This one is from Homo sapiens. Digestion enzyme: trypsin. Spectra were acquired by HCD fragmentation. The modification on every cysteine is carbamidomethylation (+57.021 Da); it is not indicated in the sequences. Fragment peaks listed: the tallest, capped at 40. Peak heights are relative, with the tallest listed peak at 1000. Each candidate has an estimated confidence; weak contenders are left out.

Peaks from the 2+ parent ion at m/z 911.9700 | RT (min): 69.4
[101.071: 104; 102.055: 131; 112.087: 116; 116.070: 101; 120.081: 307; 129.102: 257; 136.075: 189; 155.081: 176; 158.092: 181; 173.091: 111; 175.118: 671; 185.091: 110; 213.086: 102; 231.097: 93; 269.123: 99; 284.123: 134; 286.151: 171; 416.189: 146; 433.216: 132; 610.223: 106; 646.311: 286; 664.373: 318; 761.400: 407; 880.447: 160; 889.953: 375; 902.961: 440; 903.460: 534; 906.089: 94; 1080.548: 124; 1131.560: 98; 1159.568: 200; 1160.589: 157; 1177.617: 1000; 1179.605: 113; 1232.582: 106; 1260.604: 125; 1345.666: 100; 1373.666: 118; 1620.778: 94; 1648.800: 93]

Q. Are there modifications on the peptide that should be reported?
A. No modifications to list.

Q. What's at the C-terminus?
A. Residue: arginine (R).

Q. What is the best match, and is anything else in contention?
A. ATETSRPSLSETLFQR
Assignment confidence: 99%

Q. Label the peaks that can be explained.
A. 1177.617 = y10 | 175.118 = y1 | 903.460 = precursor-NH3²⁺ | 902.961 = precursor-H2O²⁺ | 761.400 = y13²⁺ | 664.373 = y5 | 120.081 = imm. F | 646.311 = b6 | 1159.568 = b11 | 158.092 = y1-NH3 | 155.081 = b2-H2O | 286.151 = y2-NH3 | 880.447 = y7 | 1160.589 = y10-NH3 | 284.123 = b3-H2O | 433.216 = y3-NH3 | 102.055 = imm. E | 1260.604 = b12 | 1080.548 = y9 | 1373.666 = b13 | 112.087 = imm. R-NH3 | 173.091 = b2 | 185.091 = internal PS | 101.071 = imm. Q | 213.086 = internal TE-H2O | 1131.560 = a11 | 231.097 = internal TE | 1648.800 = b15